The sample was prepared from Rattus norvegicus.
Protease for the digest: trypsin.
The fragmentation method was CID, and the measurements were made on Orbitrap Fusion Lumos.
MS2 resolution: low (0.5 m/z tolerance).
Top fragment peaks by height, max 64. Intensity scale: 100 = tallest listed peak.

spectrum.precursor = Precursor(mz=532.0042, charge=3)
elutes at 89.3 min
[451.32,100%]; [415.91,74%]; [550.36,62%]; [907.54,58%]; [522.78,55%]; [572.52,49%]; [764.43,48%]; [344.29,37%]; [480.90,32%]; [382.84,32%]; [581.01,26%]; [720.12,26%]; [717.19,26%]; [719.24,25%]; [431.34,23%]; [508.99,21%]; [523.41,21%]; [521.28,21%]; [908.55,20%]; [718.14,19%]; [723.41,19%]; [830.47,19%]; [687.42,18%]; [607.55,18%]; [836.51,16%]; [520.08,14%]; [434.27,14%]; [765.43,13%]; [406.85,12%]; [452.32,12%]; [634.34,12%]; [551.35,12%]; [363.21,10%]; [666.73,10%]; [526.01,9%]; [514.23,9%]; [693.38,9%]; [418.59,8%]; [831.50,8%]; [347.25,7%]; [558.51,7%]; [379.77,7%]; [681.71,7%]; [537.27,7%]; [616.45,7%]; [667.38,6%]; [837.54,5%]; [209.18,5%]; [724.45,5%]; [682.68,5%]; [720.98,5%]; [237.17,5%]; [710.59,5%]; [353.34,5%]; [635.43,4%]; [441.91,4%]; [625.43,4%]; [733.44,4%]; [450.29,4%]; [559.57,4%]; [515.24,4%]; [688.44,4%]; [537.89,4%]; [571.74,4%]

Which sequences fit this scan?
[TMTpro]-LFTGLAHVK[TMTpro] [98%]

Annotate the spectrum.
y1 451.32, y2 550.36, y3 687.42, y4^2 379.77, b4 723.41, b5 836.51, b6 907.54, b7^2 522.78, b8^2 572.52, y1-NH3 434.27, b4-H2O^2 353.34, a2 537.27, y3^2 or y7^3 344.29, parent-H2O^3 526.01, y1+i 452.32, y2+i 551.35, y3+i 688.44, b4+i 724.45, b5+i 837.54, b6+i 908.55